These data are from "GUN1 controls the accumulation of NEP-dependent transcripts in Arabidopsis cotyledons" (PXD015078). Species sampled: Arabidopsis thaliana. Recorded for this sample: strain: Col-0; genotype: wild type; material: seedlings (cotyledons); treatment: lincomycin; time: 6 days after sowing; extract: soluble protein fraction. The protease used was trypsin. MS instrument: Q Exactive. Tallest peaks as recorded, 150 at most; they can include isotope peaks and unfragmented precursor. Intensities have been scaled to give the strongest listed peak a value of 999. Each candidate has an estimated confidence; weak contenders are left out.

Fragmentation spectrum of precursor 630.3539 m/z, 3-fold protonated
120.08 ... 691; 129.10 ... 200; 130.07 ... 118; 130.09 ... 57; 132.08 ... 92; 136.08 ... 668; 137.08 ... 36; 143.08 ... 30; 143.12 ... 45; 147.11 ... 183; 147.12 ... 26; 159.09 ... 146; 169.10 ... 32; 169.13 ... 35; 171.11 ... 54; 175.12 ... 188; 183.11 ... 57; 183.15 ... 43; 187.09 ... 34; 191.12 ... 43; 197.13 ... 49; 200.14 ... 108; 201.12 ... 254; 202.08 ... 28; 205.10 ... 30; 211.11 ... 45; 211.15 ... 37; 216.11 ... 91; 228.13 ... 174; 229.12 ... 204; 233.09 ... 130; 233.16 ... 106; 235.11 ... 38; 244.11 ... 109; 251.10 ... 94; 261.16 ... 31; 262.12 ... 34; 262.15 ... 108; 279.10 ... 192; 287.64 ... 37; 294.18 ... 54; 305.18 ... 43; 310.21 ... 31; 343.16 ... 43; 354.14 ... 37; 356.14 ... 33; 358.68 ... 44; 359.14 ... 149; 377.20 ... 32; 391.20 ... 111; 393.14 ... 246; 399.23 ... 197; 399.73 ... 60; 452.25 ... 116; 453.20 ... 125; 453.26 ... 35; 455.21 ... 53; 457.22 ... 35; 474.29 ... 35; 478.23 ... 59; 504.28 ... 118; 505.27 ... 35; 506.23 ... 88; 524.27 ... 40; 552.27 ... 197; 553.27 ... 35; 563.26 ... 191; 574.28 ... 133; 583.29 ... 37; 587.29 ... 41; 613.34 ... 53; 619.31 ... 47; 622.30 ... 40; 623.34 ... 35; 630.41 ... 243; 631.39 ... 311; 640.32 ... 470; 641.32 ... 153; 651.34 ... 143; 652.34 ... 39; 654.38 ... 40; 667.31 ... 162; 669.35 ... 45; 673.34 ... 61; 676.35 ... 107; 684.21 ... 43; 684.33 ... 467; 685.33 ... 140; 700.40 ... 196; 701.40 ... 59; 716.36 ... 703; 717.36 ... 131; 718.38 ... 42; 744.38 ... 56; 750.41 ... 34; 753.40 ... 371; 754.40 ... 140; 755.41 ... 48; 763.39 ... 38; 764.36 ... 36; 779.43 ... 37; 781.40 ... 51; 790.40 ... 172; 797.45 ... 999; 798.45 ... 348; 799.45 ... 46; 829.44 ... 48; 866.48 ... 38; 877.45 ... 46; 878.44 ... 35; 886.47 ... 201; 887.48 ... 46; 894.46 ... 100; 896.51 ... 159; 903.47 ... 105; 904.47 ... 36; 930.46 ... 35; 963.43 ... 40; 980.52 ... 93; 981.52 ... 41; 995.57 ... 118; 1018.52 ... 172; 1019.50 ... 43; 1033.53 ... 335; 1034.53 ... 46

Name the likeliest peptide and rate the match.
LNVDQNPLVVPPEEVVK
Match probability: 99%
Lower-ranked matches: none

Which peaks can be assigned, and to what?
147.11 y(1); 474.29 y(4); 700.40 y(6); 797.45 y(7); 399.23 y(7)^2; 896.51 y(8); 995.57 y(9); 228.13 b(2); 684.33 b(6); 781.40 b(7); 894.46 b(8); 129.10 y(1)-H2O; 130.09 y(1)-NH3; 779.43 y(7)-H2O; 211.11 b(2)-NH3; 552.27 b(5)-H2O; 667.31 b(6)-NH3; 763.39 b(7)-H2O; 764.36 b(7)-NH3; 877.45 b(8)-NH3; 200.14 a(2); 866.48 a(8); 294.18 int VPP; 310.21 int PLV; 343.16 int VDQ; 356.14 int PEE; 453.20 int PPEE; 455.21 int PEEV; 651.34 int PPEEVV; 399.73 y(7)^2 isotope; 553.27 b(5)-H2O isotope; 652.34 int PPEEVV isotope; 685.33 b(6) isotope; 701.40 y(6) isotope; 798.45 y(7) isotope; 799.45 y(7) 2nd isotope

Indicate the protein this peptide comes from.
Plant intracellular Ras-group-related LRR protein 9 (PIRL9, Q8VYG9), residues 413 to 429; the same sequence is also encoded elsewhere (other genes: 3).

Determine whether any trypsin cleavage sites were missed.
No missed sites.